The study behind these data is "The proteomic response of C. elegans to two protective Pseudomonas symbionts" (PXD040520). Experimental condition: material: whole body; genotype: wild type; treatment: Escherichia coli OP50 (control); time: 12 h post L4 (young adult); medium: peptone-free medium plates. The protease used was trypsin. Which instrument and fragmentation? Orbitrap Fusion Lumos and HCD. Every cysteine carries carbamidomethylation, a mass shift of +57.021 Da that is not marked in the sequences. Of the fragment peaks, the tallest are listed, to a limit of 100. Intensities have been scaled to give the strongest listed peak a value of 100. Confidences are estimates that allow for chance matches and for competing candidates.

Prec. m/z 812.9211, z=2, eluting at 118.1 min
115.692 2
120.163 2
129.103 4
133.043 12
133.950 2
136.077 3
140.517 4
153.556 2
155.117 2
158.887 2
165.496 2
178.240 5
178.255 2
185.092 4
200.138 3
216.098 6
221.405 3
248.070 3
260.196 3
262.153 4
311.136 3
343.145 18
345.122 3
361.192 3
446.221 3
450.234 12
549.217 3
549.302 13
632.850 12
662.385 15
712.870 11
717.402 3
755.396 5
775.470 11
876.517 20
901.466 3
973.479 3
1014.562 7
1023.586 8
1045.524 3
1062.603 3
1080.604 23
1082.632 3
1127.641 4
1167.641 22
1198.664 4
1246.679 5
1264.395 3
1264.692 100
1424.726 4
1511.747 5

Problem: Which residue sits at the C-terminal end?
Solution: R, that is, arginine.

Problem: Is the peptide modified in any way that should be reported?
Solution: No, there is none to report.

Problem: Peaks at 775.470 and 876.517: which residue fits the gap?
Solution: Difference 101.047, in line with threonine (T) (residue mass 101.048).

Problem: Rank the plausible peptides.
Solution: ISCPSGFTLLVSTSR - very strong

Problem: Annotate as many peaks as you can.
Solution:
- imm C(cam), 133.043
- int PS, 185.092
- int SC, 248.070
- y2, 262.153
- b3-H2O, 343.145
- int SCP, 345.122
- y4, 450.234
- y5, 549.302
- y12^2, 632.850
- y6, 662.385
- y13^2, 712.870
- y7, 775.470
- y8, 876.517
- y9, 1023.586
- y10-H2O, 1062.603
- y10, 1080.604
- y11, 1167.641
- y12-H2O, 1246.679
- y12, 1264.692
- y13, 1424.726
- y14, 1511.747

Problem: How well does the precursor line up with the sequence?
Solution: Calculation gives m/z 812.9218, hence an error of -0.9 ppm.

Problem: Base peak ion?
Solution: m/z 1264.692 corresponds to y12, i.e. the last 12 residues (PSGFTLLVSTSR), charge 1+.

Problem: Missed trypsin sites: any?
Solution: Missed cleavages: none.

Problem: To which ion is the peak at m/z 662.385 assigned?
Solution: The ion y6 accounts for m/z 662.385: the last 6 residues (LVSTSR), charge 1+.